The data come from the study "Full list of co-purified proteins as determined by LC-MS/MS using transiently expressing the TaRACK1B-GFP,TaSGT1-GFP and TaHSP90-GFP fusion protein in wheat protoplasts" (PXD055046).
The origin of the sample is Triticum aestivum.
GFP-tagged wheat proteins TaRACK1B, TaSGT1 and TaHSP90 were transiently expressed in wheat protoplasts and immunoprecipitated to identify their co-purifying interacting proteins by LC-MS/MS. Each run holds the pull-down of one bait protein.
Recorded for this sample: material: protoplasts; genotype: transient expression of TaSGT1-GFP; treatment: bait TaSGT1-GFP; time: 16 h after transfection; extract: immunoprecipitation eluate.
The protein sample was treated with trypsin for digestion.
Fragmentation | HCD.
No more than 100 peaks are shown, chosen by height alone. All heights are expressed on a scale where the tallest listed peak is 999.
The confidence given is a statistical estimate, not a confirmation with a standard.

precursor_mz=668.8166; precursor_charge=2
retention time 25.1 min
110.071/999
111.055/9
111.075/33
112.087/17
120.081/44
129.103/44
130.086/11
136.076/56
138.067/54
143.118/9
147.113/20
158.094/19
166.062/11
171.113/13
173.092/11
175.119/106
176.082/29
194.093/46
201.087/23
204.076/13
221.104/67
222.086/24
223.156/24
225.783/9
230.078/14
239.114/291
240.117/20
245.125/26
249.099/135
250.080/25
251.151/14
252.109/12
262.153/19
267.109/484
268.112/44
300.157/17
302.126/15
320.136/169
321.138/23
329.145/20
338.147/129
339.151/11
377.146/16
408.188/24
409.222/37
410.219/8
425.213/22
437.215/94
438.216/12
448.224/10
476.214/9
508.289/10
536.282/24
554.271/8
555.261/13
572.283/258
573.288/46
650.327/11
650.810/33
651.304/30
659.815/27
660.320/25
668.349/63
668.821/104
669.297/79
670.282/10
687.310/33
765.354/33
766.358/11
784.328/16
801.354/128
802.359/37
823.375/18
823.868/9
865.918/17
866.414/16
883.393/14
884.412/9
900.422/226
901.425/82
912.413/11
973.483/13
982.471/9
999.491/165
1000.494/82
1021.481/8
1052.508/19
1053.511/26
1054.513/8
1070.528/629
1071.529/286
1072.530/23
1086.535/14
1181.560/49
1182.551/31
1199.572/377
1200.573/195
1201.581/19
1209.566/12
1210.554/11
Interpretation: HEAVVNDFYSR (confident, 99%)
PTMs: none; Monoisotopic mass: 1335.6208 Da; Cleavages seen: 10 of 10; Order taken from the database: none
Identified fragments:
imm H	110.071
imm H isotope	111.075
imm R-NH3	112.087
imm F	120.081
imm Y	136.076
int(AV-CO)	143.118
y1-NH3	158.094
int(AV)	171.113
int(EA-CO)	173.092
y1	175.119
int(EA)	201.087
int(ND)	230.078
a2	239.114
a2 isotope	240.117
y2-NH3	245.125
b2-H2O	249.099
y2	262.153
b2	267.109
b2 isotope	268.112
int(EAV)	300.157
b3-H2O	320.136
b3-H2O isotope	321.138
int(VND)	329.145
b3	338.147
b3 isotope	339.151
int(NDF)	377.146
y3-NH3	408.188
a4	409.222
y3	425.213
b4	437.215
b4 isotope	438.216
int(VNDF)	476.214
a5	508.289
b5	536.282
y4-H2O	554.271
y4-NH3	555.261
y4	572.283
y4 isotope	573.288
b6	650.327
parent-H2O²⁺	659.815
parent-H2O²⁺ isotope	660.320
parent²⁺	668.821
y5	687.310
b7	765.354
b7 isotope	766.358
y6-NH3	784.328
y6	801.354
y6 isotope	802.359
y7-NH3	883.393
y7	900.422
y7 isotope	901.425
y8-NH3	982.471
y8	999.491
y8 isotope	1000.494
y9-H2O	1052.508
y9-NH3	1053.511
y9-NH3 isotope	1054.513
y9	1070.528
y9 isotope	1071.529
y9 2nd isotope	1072.530
y10-H2O	1181.560
y10	1199.572
y10 isotope	1200.573
y10 2nd isotope	1201.581